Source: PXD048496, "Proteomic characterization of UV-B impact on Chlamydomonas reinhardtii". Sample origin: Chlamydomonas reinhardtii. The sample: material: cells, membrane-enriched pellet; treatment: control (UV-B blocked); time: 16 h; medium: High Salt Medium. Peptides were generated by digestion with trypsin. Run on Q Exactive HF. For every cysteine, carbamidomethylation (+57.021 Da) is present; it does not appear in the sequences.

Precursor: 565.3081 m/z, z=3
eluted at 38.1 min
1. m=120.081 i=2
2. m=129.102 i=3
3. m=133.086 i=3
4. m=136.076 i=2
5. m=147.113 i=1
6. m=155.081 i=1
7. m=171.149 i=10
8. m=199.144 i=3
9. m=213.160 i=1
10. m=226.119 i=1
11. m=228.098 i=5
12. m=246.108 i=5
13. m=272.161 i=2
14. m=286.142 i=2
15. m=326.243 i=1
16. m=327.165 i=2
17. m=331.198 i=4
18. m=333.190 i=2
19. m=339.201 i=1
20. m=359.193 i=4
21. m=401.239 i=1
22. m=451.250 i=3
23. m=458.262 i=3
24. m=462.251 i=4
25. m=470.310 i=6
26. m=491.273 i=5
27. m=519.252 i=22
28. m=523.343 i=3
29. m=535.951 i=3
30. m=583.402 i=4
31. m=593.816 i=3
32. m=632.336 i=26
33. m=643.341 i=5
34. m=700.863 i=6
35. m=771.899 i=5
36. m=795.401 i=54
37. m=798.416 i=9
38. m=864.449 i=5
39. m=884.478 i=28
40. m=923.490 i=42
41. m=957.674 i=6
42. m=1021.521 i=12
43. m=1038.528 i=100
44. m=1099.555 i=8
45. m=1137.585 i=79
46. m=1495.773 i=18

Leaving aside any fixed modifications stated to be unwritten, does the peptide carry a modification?
No.

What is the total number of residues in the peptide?
The peptide is 16 residues long.

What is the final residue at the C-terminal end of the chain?
Arginine (R)

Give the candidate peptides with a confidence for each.
VVSSAIVDKYIGESAR
Probability: 99%
Lower-ranked matches: none found

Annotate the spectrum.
{"333.190": "y3 +SAR", "519.252": "y5 +GE", "632.336": "y6 +I", "795.401": "y7 +Y", "923.490": "y8 +K", "462.251": "y8^2", "1038.528": "y9 +D", "1137.585": "y10 +V", "1495.773": "y14", "199.144": "b2 +VV", "171.149": "a2", "213.160": "internal-IV", "228.098": "internal-SSA-H2O", "246.108": "internal-SSA", "272.161": "internal-SAI", "359.193": "internal-SSAI", "136.076": "imm Y"}

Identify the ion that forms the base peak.
The ion y9 accounts for m/z 1038.528: the last 9 residues (DKYIGESAR), charge 1+.

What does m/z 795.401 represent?
The ion at m/z 795.401 is y7, corresponding to the last 7 residues (YIGESAR), charge 1+.

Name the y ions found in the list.
y3, y5, y6, y7, y8, y9, y10 and y14.

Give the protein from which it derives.
AAA+ ATPase domain-containing protein (CHLRE_17g710150v5, A8IR41), residues 201 to 216.